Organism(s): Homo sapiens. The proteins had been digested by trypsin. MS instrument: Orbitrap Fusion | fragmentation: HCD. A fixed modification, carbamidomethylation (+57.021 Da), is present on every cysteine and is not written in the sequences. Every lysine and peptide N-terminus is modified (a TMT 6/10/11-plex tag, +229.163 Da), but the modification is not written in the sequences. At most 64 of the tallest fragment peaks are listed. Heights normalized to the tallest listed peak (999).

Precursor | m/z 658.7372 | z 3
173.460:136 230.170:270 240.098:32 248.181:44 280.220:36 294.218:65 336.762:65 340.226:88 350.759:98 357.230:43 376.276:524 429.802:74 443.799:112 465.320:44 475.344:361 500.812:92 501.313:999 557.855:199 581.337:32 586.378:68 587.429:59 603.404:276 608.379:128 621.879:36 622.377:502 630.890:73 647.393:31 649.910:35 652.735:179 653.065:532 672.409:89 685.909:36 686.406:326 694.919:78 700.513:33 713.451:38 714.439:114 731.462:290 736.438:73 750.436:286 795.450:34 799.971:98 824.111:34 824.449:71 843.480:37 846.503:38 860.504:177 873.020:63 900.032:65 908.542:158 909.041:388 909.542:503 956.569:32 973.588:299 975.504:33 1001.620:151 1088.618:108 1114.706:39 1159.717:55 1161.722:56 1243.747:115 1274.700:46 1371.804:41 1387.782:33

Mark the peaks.
y1 at 376.276; y2 at 475.344; y3 at 603.404; y4 at 731.462; y5 at 860.504; y6 at 973.588; y7 at 1088.618; y8 at 1274.700; y9 at 1387.782; b1 at 587.429; b1 2+ at 294.218; b2 at 700.513; b2 2+ at 350.759; b3 2+ at 443.799; b4 at 1001.620; b4 2+ at 501.313; b5 at 1114.706; b5 2+ at 557.855; b6 at 1243.747; b6 2+ at 622.377; b7 at 1371.804; b7 2+ at 686.406; b8 2+ at 750.436; b9 2+ at 799.971; y3-NH3 at 586.378; y4-H2O at 713.451; y4-NH3 at 714.439; y5-NH3 at 843.480; y6-NH3 at 956.569; precursor-H2O 3+ at 652.735; precursor-NH3 3+ at 653.065; tag ion at 230.170

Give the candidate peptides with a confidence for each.
KLWDLEQQVK, 99%

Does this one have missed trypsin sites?
The enzyme failed to cut after K1, giving a count of 1.

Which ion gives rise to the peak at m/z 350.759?
The m/z 350.759 peak is b2 2+, meaning the first 2 residues (KL), charge 2+.

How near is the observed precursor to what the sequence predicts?
With a calculated m/z of 658.7379, the error comes to -1.0 ppm.

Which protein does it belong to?
UBX domain-containing protein 11 (UBXN11, Q5T124), residues 82 to 91.